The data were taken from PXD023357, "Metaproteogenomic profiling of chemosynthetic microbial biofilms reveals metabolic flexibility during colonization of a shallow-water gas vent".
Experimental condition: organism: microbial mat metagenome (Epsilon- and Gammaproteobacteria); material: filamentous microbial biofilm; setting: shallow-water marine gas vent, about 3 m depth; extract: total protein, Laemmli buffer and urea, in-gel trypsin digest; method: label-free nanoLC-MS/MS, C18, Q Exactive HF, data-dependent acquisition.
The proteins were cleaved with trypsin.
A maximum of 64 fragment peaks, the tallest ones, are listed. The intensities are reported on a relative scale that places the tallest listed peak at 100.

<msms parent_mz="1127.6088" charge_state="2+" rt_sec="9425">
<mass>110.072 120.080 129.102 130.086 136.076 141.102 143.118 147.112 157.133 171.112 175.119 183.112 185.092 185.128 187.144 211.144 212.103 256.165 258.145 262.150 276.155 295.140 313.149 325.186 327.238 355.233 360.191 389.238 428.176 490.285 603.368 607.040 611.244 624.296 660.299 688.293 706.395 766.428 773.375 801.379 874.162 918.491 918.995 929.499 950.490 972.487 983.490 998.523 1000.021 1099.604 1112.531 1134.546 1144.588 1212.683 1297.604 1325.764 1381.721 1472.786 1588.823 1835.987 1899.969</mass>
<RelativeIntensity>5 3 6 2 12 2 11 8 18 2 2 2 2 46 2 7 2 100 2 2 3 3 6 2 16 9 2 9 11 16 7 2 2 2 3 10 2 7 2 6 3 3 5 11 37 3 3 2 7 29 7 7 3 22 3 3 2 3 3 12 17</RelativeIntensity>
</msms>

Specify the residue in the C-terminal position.
K (lysine).

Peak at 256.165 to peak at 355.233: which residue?
Spacing 99.068 -> valine (V), residue mass 99.068.

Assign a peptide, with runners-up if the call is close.
AIAVPSQDM(ox)ILGLYYLTLEK
P(correct): 99%

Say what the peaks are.
b3 256.165, b2 185.128, y16++ 950.490, y9 1099.604, y10 1212.683, a2 157.133, y16 1899.969, a4 327.238, y4 490.285, Y immonium 136.076, int AV-CO 143.118, y7 929.499, int PSQD 428.176, int PSQDM(ox)I 688.293, b4 355.233, y3 389.238, y1 147.112, y5 603.368, y17++ 1000.021, y6 766.428, int PSQ 313.149, y1-H2O 129.102, y16-CH4SO++ iso1 918.995, y2 276.155, y12 1472.786, y11 1325.764, y16-CH4SO++ 918.491, int PSQ-H2O 295.140, y1-NH3 130.086, int AV 171.112, int PS 185.092, y2-H2O 258.145

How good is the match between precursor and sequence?
Computed m/z 1127.6056, giving +2.8 ppm error.

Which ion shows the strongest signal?
You are looking at b3 at m/z 256.165, which corresponds to the first 3 residues (AIA), charge 1+.

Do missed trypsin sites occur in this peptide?
Count: 0.

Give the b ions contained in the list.
b2, b3 and b4.